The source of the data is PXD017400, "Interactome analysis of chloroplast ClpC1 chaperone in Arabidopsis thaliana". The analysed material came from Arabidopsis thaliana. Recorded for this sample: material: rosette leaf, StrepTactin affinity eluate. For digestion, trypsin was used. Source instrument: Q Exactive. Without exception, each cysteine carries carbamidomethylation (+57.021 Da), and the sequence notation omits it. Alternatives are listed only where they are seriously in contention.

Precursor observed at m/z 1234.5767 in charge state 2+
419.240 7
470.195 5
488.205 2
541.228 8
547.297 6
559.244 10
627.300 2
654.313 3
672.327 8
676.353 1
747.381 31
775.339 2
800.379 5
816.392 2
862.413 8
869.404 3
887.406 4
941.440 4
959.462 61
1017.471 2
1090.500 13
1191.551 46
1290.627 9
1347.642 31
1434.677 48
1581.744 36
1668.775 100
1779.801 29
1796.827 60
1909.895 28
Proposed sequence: SAAEEALQSFSGVTMPN[+0.9840]AEQPFR
Match probability: 99%
Mods: deamidation on N17 | Chemical formula: C106H162N28O38S | Error: +2.5 ppm | Backbone bonds with an ion: 16 of 22 | Order taken from the database: S1-E5, P21-R23
Annotated peaks: {"419.240": "y3", "547.297": "y4", "676.353": "y5", "747.381": "y6", "862.413": "y7", "959.462": "y8", "1090.500": "y9", "1191.551": "y10", "1290.627": "y11", "1347.642": "y12", "1434.677": "y13", "1581.744": "y14", "1668.775": "y15", "1796.827": "y16", "1909.895": "y17", "488.205": "b5", "559.244": "b6", "672.327": "b7", "800.379": "b8", "887.406": "b9", "941.440": "y8-H2O", "1779.801": "y16-NH3", "470.195": "b5-H2O", "541.228": "b6-H2O", "654.313": "b7-H2O", "869.404": "b9-H2O", "1017.471": "b10-NH3"}